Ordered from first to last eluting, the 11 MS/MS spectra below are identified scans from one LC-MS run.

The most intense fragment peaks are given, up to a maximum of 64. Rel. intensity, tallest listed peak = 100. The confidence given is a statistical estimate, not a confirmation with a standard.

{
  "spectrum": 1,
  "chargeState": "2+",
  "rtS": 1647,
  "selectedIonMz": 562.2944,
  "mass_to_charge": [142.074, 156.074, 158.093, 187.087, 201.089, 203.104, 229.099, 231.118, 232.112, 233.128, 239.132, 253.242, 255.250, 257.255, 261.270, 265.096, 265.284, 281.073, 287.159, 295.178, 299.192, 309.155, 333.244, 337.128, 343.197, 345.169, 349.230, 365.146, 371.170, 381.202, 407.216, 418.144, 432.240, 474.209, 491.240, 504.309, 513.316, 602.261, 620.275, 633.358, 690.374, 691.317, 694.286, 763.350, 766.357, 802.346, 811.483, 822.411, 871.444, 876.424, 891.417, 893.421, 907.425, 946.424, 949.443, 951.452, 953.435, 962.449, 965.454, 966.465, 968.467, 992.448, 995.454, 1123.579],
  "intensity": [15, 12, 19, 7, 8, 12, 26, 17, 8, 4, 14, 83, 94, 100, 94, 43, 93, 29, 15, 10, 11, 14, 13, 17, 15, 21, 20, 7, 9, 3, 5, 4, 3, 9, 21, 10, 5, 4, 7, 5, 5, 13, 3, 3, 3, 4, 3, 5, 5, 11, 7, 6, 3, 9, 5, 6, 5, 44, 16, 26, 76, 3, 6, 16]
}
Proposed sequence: [TMTpro]-QAEGC[Carbamidomethyl]VR
Certainty: 90%
Runners-up: none in contention
Order not shown by the fragments: C5-R7
Peak assignments: y1-17 at 158.09, y4-17 at 474.21, y4 at 491.24, b2 at 504.31, y5 at 620.28, b3 at 633.36, b4 at 690.37, y6 at 691.32, precursor at 1123.58

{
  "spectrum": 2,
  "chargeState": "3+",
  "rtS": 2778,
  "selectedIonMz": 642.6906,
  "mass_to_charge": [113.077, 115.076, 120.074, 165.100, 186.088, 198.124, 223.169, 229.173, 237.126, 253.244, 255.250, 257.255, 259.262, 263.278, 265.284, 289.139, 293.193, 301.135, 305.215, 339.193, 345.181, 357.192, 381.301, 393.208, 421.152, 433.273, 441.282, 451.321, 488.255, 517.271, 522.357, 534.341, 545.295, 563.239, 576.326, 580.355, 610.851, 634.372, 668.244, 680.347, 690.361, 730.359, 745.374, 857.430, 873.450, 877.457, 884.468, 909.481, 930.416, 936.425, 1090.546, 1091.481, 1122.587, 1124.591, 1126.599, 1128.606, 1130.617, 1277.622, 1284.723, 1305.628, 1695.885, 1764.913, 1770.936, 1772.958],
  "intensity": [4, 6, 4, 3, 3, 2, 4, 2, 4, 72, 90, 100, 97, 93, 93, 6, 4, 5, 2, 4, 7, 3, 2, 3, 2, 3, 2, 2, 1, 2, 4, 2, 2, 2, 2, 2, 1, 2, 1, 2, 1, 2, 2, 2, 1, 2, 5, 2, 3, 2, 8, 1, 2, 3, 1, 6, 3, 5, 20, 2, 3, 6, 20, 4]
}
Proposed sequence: [TMTpro]-QEAGREDSGAVAK[TMTpro]
Certainty: 90%
Runners-up: none in contention
Order not shown by the fragments: E2-E6, S8-A10
Peak assignments: intact tag at 305.22, b1 at 433.27, y1 at 451.32, b6^2+ at 488.26, y2 at 522.36, b2-17 at 545.30, b7 at 1090.55, b10 at 1305.63

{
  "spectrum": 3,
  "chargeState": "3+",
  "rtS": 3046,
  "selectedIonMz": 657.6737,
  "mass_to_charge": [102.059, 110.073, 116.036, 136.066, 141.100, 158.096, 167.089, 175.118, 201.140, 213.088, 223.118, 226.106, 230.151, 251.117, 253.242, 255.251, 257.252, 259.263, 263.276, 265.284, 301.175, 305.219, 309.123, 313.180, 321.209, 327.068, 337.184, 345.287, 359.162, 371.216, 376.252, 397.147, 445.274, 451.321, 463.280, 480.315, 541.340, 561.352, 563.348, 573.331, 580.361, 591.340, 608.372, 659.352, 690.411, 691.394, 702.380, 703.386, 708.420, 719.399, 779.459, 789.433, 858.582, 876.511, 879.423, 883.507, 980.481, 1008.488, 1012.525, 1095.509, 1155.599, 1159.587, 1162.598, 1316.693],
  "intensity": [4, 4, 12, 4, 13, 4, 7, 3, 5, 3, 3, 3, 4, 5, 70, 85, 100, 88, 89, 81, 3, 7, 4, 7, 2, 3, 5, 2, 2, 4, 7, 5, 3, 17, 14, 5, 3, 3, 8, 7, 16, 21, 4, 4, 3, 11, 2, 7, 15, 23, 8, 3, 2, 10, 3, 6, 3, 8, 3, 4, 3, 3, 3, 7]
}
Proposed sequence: [TMTpro]-ASQQC[Carbamidomethyl]ESPAQEK[TMTpro]
Certainty: 99%
Runners-up: none in contention
Order not shown by the fragments: none
Peak assignments: b1 at 376.25, b2-18 at 445.27, y1 at 451.32, b2 at 463.28, a3 at 563.35, b3-18 at 573.33, y2 at 580.36, b3 at 591.34, y3-18 at 690.41, y3-17 at 691.39, b4-17 at 702.38, y3 at 708.42, b4 at 719.40, y4 at 779.46, y5 at 876.51, b5 at 879.42, a6 at 980.48, b6 at 1008.49, b7 at 1095.51

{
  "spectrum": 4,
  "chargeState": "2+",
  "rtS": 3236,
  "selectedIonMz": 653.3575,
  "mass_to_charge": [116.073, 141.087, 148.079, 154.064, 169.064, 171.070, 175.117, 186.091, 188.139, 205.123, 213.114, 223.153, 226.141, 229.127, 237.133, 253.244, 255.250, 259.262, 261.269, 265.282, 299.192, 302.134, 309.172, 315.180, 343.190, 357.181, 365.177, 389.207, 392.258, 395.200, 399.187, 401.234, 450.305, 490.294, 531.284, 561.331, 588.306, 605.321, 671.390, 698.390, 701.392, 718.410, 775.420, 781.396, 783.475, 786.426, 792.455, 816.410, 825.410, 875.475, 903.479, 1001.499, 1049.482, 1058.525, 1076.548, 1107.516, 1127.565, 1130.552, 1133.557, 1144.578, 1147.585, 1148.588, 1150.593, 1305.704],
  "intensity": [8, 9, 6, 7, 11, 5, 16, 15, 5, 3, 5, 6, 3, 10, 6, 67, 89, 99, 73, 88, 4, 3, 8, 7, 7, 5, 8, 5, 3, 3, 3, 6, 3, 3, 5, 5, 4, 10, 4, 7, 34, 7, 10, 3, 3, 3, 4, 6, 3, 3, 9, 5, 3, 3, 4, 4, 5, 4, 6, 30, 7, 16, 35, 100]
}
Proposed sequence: [TMTpro]-GQDLGQVER
Certainty: 90%
Runners-up: none in contention
Order not shown by the fragments: G1-Q2, V7-E8
Peak assignments: y1 at 175.12, b2 at 490.29, y4 at 531.28, y5 at 588.31, b3 at 605.32, y6 at 701.39, b4 at 718.41, b5 at 775.42, y7 at 816.41, b6 at 903.48, precursor at 1305.70

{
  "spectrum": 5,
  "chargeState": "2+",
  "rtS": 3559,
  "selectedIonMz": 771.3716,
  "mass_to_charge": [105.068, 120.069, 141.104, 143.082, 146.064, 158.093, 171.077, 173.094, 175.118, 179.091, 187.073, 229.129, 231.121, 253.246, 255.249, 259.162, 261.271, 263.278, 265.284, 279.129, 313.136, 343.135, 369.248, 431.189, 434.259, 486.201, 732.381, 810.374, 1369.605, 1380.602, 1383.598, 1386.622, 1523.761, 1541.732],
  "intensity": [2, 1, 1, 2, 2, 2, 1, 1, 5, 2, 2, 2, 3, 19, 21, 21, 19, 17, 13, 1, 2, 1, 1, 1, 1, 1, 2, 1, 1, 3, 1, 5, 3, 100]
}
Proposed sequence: [TMTpro]-ESC[Carbamidomethyl]EC[Carbamidomethyl]AAALAR
Certainty: 90%
Runners-up: none in contention
Order not shown by the fragments: S2-E4, C5-A10
Peak assignments: y1-17 at 158.09, y1 at 175.12, y2-17 at 229.13, b1 at 434.26, y7 at 732.38, b4 at 810.37, precursor at 1541.73

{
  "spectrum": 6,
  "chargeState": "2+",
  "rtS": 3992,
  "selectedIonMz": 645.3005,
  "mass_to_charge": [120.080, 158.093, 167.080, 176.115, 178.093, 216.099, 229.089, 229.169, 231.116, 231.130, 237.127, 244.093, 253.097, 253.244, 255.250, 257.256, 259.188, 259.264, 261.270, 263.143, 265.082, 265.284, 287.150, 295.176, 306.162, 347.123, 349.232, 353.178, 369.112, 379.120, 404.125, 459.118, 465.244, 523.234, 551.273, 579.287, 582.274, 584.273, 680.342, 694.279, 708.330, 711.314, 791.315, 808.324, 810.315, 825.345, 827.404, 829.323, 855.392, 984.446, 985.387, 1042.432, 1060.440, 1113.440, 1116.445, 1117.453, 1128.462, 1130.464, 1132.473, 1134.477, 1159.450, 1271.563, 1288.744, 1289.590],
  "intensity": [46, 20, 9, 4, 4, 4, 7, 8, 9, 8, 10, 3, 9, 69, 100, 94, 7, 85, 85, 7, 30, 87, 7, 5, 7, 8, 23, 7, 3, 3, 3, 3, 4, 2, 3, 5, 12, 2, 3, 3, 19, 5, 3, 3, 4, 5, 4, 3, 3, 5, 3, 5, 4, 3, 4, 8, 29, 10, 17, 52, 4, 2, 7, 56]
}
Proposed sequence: [TMTpro]-C[Carbamidomethyl]NEFEMR
Certainty: 90%
Runners-up: none in contention
Order not shown by the fragments: M6-R7
Peak assignments: Imm-F at 120.08, y1-17 at 158.09, y2 at 306.16, b1 at 465.24, b2 at 579.29, y4 at 582.27, a3 at 680.34, y5-17 at 694.28, b3 at 708.33, y5 at 711.31, y6-17 at 808.32, y6 at 825.35, a4 at 827.40, b4 at 855.39, b5 at 984.45, precursor at 1289.59

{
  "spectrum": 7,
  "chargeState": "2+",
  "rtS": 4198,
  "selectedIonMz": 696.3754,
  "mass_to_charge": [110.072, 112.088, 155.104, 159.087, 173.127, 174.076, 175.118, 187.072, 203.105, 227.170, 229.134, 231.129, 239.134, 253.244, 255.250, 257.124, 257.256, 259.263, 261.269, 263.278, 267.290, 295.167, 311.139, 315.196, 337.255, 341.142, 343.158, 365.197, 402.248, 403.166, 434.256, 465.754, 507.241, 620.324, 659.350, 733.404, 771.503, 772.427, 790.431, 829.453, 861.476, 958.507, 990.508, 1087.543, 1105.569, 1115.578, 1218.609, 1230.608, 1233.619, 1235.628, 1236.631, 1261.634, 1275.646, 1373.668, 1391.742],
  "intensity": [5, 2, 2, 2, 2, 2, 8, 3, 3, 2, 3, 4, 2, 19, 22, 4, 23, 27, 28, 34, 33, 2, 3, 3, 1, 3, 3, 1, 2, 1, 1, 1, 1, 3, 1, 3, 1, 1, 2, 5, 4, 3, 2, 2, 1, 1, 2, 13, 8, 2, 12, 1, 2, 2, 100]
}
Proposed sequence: [TMTpro]-EEGLGAENLR
Certainty: 90%
Runners-up: none in contention
Order not shown by the fragments: N8-L9
Peak assignments: Imm-R-17 at 112.09, y1 at 175.12, y3 at 402.25, b1 at 434.26, b3 at 620.32, y6 at 659.35, b4 at 733.40, y7 at 772.43, b5 at 790.43, y8 at 829.45, b6 at 861.48, y9 at 958.51, b7 at 990.51, b8-17 at 1087.54, precursor at 1391.74

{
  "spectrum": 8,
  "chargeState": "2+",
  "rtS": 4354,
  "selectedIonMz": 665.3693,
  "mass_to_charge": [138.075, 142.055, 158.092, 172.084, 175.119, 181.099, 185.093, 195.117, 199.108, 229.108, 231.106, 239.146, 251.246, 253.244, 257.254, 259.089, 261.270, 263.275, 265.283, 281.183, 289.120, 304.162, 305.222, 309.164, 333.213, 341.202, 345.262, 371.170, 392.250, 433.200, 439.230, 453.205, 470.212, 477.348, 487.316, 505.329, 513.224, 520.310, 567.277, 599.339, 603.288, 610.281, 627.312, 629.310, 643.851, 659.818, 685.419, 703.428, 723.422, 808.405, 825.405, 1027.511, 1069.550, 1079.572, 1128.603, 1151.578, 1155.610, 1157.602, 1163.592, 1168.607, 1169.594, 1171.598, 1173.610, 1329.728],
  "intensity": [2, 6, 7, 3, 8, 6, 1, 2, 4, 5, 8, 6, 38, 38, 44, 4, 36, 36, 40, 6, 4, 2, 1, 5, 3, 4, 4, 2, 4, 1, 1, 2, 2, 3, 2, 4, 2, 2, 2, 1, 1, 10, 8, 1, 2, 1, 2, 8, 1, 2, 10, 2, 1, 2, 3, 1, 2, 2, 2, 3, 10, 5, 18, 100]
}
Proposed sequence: [TMTpro]-SLPTPPEER
Certainty: 90%
Runners-up: none in contention
Order not shown by the fragments: P3-T4
Peak assignments: y1-17 at 158.09, y1 at 175.12, y2 at 304.16, b1 at 392.25, y3 at 433.20, b2-18 at 487.32, b2 at 505.33, y4-17 at 513.22, y5-17 at 610.28, y5 at 627.31, b4-18 at 685.42, b4 at 703.43, y7 at 825.41, b8 at 1155.61, precursor at 1329.73

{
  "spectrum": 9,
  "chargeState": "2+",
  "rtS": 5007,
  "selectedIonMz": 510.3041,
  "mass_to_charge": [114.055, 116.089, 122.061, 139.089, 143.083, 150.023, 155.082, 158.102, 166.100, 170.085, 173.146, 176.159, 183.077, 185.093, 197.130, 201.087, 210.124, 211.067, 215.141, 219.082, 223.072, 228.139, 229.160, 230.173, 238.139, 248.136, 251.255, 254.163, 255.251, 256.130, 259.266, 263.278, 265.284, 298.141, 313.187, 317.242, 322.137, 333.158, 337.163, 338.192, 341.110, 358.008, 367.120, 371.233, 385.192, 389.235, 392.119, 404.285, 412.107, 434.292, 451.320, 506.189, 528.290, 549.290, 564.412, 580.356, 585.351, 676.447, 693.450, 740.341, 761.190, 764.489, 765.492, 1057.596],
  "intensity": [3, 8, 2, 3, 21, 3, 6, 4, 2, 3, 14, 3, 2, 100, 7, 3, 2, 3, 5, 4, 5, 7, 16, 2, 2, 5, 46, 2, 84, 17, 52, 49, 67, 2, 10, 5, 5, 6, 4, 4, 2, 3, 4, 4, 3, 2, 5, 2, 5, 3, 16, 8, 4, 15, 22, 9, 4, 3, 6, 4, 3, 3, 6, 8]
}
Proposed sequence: [Acetyl]-AAAAELK[TMTpro]
Certainty: 99%
Runners-up: none in contention
Order not shown by the fragments: none
Peak assignments: b1 at 114.06, b2 at 185.09, b3 at 256.13, y1-17 at 434.29, y1 at 451.32, y2 at 564.41, y3 at 693.45, y4 at 764.49

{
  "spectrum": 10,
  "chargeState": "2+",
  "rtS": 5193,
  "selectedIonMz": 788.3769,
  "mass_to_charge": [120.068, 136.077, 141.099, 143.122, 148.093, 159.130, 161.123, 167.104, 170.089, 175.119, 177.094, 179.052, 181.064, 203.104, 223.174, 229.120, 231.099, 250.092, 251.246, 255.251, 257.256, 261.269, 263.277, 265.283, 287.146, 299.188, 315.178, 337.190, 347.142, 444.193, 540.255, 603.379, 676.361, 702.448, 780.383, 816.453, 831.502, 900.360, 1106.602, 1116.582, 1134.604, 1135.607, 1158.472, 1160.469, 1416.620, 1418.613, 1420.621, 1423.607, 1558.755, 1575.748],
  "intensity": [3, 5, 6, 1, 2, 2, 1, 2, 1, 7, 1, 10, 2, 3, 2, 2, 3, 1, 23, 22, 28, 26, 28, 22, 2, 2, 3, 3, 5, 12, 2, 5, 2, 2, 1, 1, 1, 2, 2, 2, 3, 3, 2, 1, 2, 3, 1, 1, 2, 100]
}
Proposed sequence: [TMTpro]-IEEAC[Carbamidomethyl]EMYAR
Certainty: 90%
Runners-up: none in contention
Order not shown by the fragments: A4-E6, M7-A9
Peak assignments: Imm-Y at 136.08, y1 at 175.12, y4 at 540.26, y7 at 900.36, y9 at 1158.47, precursor at 1575.75

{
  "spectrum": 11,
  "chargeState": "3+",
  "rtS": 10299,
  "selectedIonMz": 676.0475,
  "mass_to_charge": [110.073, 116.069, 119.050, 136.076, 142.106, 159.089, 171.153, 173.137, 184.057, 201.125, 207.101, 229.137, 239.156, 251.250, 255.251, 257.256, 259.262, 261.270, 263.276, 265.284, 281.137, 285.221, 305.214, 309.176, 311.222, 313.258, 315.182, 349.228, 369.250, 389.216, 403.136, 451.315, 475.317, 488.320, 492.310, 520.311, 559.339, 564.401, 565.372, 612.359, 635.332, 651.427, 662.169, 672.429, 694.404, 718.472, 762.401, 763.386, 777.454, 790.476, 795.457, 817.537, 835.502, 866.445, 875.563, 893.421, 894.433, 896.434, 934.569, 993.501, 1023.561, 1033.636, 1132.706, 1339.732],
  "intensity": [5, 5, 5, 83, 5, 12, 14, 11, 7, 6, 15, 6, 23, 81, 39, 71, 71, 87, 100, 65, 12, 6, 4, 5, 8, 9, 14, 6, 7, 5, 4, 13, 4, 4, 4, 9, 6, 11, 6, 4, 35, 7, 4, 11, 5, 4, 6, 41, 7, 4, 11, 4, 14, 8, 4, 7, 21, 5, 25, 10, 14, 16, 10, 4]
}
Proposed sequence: [TMTpro]-TNDQMVVVYLASLIR
Certainty: 99%
Runners-up: none in contention
Order not shown by the fragments: T1-N2, L10-A11, S12-R15
Peak assignments: Imm-Y at 136.08, intact tag at 305.21, y4 at 488.32, a2 at 492.31, b2 at 520.31, b3 at 635.33, y6 at 672.43, b4 at 763.39, y7 at 835.50, b5 at 894.43, y8 at 934.57, b6 at 993.50, y9 at 1033.64, y10 at 1132.71

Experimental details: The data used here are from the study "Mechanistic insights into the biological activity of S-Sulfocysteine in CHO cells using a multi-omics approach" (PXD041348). The sample analysed here came from Cricetulus griseus. The sample: run type: fraction series; strain: CHO-K1 GS; material: cells; extract: tryptic peptides, high pH reversed-phase fraction; fraction: fraction 1. Proteolysis was carried out with trypsin. Instrument used: timsTOF Pro.